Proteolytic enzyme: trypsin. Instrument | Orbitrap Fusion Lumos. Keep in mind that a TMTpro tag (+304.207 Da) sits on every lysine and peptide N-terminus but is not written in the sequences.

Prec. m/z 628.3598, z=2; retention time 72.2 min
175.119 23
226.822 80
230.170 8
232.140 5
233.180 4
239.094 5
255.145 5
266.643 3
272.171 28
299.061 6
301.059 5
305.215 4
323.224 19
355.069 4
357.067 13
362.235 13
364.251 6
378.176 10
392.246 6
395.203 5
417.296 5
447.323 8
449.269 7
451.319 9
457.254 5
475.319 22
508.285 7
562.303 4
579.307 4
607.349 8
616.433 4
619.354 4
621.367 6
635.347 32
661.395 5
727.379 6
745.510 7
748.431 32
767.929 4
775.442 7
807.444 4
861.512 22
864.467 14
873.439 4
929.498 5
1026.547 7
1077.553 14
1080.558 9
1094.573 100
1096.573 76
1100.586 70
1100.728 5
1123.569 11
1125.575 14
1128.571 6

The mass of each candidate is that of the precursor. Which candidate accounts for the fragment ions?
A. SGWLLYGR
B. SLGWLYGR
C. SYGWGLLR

A, which is SGWLLYGR. Series b and y, matched ions: 12 for A, 8 for B and 3 for C.

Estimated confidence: 99%
Matched peaks:
* 175.119 = y1
* 232.140 = y2
* 305.215 = intact tag
* 364.251 = a1
* 378.176 = y3-NH3
* 392.246 = b1
* 395.203 = y3
* 449.269 = b2
* 508.285 = y4
* 607.349 = a3
* 619.354 = precursor-H2O++
* 621.367 = y5
* 635.347 = b3
* 748.431 = b4
* 807.444 = y6
* 861.512 = b5
* 864.467 = y7